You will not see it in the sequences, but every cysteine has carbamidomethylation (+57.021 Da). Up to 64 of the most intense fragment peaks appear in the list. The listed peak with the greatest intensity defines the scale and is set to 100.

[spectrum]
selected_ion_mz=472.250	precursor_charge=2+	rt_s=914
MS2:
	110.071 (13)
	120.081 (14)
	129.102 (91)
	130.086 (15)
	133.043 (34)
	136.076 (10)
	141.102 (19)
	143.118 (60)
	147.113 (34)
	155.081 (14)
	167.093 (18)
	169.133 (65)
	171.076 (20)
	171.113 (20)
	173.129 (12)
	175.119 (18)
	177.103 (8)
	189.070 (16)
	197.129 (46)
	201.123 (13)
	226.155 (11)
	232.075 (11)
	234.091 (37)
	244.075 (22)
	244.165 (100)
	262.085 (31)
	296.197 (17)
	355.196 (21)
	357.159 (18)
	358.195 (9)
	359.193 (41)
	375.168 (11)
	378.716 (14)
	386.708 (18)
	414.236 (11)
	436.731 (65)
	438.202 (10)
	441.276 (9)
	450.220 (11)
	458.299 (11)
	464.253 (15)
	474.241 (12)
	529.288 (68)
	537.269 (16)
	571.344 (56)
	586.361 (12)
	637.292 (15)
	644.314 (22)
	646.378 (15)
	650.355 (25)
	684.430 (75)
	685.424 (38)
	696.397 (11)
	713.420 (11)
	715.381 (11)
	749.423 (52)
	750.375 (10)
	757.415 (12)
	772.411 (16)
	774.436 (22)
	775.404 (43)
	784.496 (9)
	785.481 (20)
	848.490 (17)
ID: APGMEPTLK [90%]
PTMs: none | Elemental formula: C41H70N10O13S | Calculated monoisotopic mass: 942.4845 Da | Intensity explained: 18% | Bond coverage: 5 of 8 | Observed mass: 942.485 Da
Fragment matches:
y_1	147.113
y_4	458.299
y_7	775.404
y_8²⁺	436.731
b_4	357.159
y_1-H2O	129.102
y_1-NH3	130.086
a_2	141.102
Probably co-isolated: GLKDPWAR, charge 2, m/z 471.76; its peaks: b_2 171.113, y_1 175.119, b_4 414.236, y_4 529.288, y_5 644.314, y_6 772.411

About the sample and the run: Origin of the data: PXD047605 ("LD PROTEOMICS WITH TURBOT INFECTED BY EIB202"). The sample analysed here came from Scophthalmus maximus. Sample conditions: material: liver lipid droplets; time: 48 hours post-injection; treatment: PBS injection (control). Digestion protease: trypsin. MS2 spectra: HCD, acquired on Q Exactive HF.